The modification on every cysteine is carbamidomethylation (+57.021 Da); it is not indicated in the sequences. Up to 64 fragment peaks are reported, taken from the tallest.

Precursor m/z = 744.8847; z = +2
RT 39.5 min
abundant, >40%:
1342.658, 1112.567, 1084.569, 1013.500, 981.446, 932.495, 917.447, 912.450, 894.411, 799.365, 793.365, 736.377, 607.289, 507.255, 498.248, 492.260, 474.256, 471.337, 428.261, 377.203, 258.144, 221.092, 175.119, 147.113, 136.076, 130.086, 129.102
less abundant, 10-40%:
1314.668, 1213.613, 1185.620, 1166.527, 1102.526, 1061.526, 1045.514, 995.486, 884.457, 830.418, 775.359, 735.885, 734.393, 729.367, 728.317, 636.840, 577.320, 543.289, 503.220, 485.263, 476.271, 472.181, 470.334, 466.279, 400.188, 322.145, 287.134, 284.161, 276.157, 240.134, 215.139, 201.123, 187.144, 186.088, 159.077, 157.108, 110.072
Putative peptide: RWCPAGAITVTEK
Conf.: high, 99%
Modified residues: only the fixed ones | Chemical formula: C65H105N19O19S | Mass error: -0.4 ppm | Share of listed intensity explained: 45% | Bonds covered: 7 of 12 | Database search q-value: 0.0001 | Protein: 4Fe-4S ferredoxin, iron-sulfur binding protein (Moth_1109, Q2RJG6) | Stretches of unproven order: R1-C3, P4-A7
Peak identities:
y1: 147.113
y2: 276.157
y3: 377.203
y4: 476.271
y5: 577.320
b3: 503.220
b7: 799.365
b7++: 400.188
b8: 912.450
b9: 1013.500
b9++: 507.255
b10: 1112.567
b11: 1213.613
b12: 1342.658
y1-H2O: 129.102
y1-NH3: 130.086
y2-H2O: 258.144
y10-NH3++: 485.263
b9-H2O: 995.486
b9-H2O++: 498.248
a8: 884.457
a10: 1084.569
a11: 1185.620
a12: 1314.668
parent-H2O++: 735.885
parent-NH3++: 736.377
Likely co-fragmented peptide: YGTGQSTWDGIM(+15.99)R/2 at m/z 744.33, with y1 175.119, b2 221.092, y4 492.260, y5 607.289, y6 793.365, y7 894.411, y8 981.446, y10 1166.527

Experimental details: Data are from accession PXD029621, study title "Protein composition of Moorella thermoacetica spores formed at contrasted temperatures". The origin of the sample is Moorella thermoacetica ATCC 39073. Sample conditions: strain: ATCC 39073; material: spores; treatment: sporulation at 55 °C; medium: meat liver agar; extract: total spore protein extract. The proteins were cleaved with trypsin. Instrument: Exactive Plus, HCD.